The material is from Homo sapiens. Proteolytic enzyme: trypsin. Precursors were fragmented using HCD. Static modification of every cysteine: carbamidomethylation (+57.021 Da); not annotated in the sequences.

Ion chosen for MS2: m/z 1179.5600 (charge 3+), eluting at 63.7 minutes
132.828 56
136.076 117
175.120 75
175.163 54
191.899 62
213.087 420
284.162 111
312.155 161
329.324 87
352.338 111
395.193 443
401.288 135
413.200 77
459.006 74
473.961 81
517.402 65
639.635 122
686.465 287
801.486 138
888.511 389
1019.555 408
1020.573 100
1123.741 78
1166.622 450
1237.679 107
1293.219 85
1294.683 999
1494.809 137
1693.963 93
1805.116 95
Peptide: MFGQSISGGIDMDGNGYPDVTVGAFMSDSVVLLR selected as M+1
Posterior probability: 0.85
Next best: MFGQSISGGIDMDGN(deam)GYPDVTVGAFMSDSVVLLR (0.05)
Mods: none | Intensity explained: 68% | Bonds covered: 10 of 33 | Source protein: Integrin alpha-9 (ITGA9, Q13797) | Species: Homo sapiens
Fragment ions, assuming the first:
| m/z | ion |
|---|---|
| 136.076 | Imm-Y |
| 175.120 | y1 |
| 213.087 | int(PD) |
| 312.155 | int(PDV) |
| 401.288 | y3 |
| 686.465 | y6 |
| 801.486 | y7 |
| 888.511 | y8 |
| 1019.555 | y9 |
| 1166.622 | y10 |
| 1237.679 | y11 |
| 1294.683 | y12 |
| 1494.809 | y14 |